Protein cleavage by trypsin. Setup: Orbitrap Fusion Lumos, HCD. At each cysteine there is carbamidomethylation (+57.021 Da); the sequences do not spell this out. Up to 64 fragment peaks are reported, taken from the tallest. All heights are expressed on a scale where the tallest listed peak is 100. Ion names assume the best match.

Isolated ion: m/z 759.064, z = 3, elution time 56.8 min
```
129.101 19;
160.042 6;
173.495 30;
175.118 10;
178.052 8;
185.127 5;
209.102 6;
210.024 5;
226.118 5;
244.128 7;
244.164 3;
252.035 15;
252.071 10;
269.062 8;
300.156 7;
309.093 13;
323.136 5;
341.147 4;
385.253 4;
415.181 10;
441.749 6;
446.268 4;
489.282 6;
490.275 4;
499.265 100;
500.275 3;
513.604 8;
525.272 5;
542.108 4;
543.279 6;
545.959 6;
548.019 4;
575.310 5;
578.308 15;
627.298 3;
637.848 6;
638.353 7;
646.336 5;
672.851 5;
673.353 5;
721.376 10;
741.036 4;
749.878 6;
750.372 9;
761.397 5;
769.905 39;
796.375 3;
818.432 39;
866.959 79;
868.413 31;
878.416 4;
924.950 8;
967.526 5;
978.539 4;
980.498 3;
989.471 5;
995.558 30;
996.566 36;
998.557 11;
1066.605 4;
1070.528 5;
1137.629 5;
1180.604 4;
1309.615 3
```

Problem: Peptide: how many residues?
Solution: 21 residues long.

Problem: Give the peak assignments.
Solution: 175.118 [y1 +R], 627.298 [y5], 672.851 [y12^2], 721.376 [y13^2 +P], 769.905 [y14^2 +P], 818.432 [y15^2 +P], 866.959 [y16^2 +P], 185.127 [b2 +AL], 300.156 [b3 +D], 415.181 [b4 +D], 543.279 [b5 +K], 761.397 [y14-NH3^2], 525.272 [b5-H2O], 673.353 [y12^2 iso1]

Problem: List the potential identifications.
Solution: ALDDKPPPPPPPVGNRPSMHR
Conf.: 0.99

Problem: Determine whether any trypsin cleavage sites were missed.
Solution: No site was missed.

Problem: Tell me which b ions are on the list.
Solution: b2, b3, b4 and b5.

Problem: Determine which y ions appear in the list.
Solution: y1, y5, y12, y13, y14, y15 and y16.

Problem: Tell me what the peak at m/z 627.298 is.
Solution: The m/z 627.298 peak is y5, meaning the last 5 residues (PSMHR), charge 1+.